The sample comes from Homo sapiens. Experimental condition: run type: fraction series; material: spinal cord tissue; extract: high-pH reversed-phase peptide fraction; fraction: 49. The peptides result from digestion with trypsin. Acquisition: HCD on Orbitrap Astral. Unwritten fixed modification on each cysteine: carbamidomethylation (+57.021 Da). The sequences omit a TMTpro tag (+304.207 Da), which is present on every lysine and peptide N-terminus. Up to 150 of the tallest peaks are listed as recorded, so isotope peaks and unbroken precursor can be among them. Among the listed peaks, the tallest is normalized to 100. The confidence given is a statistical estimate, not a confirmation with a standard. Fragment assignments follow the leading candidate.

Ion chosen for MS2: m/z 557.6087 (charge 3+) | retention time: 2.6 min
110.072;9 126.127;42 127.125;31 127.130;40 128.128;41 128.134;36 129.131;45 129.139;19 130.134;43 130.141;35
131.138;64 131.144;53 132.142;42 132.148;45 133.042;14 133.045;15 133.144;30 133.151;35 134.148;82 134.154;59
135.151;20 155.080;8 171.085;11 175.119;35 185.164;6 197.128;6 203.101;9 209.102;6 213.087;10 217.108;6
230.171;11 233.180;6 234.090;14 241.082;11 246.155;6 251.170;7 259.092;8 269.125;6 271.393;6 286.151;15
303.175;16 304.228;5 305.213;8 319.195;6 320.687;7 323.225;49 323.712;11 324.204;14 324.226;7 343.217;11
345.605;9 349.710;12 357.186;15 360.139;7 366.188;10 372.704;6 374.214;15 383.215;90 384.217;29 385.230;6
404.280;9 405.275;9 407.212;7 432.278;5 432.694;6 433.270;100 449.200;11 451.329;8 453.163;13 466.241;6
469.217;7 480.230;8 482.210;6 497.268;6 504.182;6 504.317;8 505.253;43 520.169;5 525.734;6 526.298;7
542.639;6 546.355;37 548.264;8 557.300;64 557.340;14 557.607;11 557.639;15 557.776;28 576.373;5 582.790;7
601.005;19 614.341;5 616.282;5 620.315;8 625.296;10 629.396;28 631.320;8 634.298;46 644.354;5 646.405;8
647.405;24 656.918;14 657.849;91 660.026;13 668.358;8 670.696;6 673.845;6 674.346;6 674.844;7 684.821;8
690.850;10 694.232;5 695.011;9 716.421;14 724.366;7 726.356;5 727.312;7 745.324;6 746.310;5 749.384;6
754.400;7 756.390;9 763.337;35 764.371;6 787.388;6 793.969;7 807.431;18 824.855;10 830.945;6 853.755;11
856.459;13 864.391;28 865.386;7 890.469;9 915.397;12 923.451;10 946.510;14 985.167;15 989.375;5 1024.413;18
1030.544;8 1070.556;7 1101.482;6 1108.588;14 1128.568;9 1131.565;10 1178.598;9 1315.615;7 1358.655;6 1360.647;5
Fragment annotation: 175.119 = y1; 303.175 = y2; 374.214 = y3; 505.253 = y4; 634.298 = y5; 763.337 = y6; 864.391 = y7; 432.694 = y7++; 1024.413 = y8; 433.270 = b1; 546.355 = b2; 647.405 = b3; 807.431 = b4; 286.151 = y2-NH3; 357.186 = y3-NH3; 616.282 = y5-H2O; 745.324 = y6-H2O; 746.310 = y6-NH3; 629.396 = b3-H2O; 890.469 = b5-H2O; 405.275 = a1; 557.607 = parent+++; 360.139 = int TEE; 520.169 = int CTEE; 133.042 = imm. C(cam); 305.213 = whole tag; 126.127 = tag reporter; 127.125 = tag reporter; 127.130 = tag reporter; 128.128 = tag reporter; 128.134 = tag reporter; 129.131 = tag reporter; 129.139 = tag reporter; 130.134 = tag reporter; 130.141 = tag reporter; 131.138 = tag reporter; 131.144 = tag reporter; 132.142 = tag reporter; 132.148 = tag reporter; 133.144 = tag reporter; 133.151 = tag reporter; 134.148 = tag reporter; 134.154 = tag reporter; 135.151 = tag reporter
Candidates, best first:
1. QLTCTEEMAQR, 0.99
Mods: only the fixed ones; Calculated mass: 1669.8088 Da; Mass error: -2.7 ppm; Share of listed intensity explained: 53%; Cleavages seen: 10 of 10